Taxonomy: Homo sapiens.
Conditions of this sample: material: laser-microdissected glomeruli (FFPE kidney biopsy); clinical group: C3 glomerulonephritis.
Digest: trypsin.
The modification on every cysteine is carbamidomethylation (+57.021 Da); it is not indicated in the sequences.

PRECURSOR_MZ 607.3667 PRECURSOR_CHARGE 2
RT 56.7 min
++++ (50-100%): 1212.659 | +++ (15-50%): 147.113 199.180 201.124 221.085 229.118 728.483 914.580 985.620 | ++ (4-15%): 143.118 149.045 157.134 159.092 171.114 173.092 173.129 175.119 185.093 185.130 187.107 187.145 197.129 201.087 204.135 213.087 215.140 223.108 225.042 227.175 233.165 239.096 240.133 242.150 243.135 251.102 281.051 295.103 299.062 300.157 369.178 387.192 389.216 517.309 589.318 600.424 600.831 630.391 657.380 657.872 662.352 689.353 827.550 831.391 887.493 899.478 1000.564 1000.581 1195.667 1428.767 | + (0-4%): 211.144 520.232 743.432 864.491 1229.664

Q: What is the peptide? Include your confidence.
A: DLASVQALLRK
Confidence in the match: 0.99

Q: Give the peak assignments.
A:
y1: 147.113
a2: 201.124
b2: 229.118
b3: 300.157
b4-18: 369.178
b4: 387.192
y5: 600.424
y6: 728.483
y7: 827.550
y8: 914.580
y9: 985.620

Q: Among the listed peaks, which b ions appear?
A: b2, b3 and b4.